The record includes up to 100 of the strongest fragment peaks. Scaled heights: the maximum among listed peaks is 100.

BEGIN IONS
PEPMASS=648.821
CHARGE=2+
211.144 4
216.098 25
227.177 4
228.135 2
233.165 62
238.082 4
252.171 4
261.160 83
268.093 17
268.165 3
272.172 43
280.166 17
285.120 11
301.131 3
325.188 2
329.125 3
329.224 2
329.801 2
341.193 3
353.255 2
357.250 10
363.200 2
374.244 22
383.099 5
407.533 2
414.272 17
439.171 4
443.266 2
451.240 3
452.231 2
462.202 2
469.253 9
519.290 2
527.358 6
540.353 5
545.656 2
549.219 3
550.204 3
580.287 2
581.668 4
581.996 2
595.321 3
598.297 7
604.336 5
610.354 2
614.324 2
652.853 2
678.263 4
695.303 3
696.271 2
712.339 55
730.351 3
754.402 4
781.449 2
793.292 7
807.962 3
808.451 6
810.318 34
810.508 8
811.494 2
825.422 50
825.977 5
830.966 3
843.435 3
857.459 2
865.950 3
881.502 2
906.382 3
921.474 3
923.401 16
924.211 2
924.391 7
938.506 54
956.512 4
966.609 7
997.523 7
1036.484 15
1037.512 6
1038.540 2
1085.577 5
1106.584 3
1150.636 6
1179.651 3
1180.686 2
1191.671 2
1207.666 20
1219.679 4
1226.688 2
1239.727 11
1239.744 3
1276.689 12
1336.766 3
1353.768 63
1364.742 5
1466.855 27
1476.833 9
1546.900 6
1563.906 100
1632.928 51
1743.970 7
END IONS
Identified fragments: y2 +PR = 272.172, y3 +S(+79.97) = 439.171, y5 +EQ = 696.271, y6 +N = 810.318, y7 +I = 923.401, y7^2+ = 462.202, y8 +L = 1036.484, b2 +LF = 261.160, b3 +L = 374.244, y3-H3PO4 = 341.193, y4-H3PO4 = 469.253, y4-H2O = 549.219, y4-NH3 = 550.204, y5-H3PO4 = 598.297, y5-H2O = 678.263, y6-H3PO4 = 712.339, y6-NH3 = 793.292, y7-H3PO4 = 825.422, y7-NH3 = 906.382, y8-H3PO4 = 938.506, y9-H3PO4 = 1085.577, a2 = 233.165, int LI = 227.177, int IN = 228.135
Ranked matches:
* LFLINEQS(+79.97)PR [near certain, 99%]
Modified residues: phosphorylation on S8
Molecular formula: C55H90N15O19P
Theoretical neutral mass: 1295.6275 Da
Matched intensity: 45%
Bonds covered: 6 of 9
Protein match: Nucleolus and neural progenitor protein (NEPRO, Q6NW34)
Location: 258-267
Protein's organism: Homo sapiens
Measured neutral mass: 1295.627 Da
Order not fixed by the main ion series: L1-F2, E6-Q7, P9-R10

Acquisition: The sample derives from Homo sapiens. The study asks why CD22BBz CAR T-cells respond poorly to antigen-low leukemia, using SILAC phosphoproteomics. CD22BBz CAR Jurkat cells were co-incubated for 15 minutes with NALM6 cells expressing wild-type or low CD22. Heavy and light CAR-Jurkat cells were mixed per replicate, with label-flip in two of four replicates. The proteins underwent trypsin digestion. The mass spectrometer was Q Exactive HF-X. Fragment m/z values are singly charged equivalents where a charge could be assigned, and as recorded otherwise.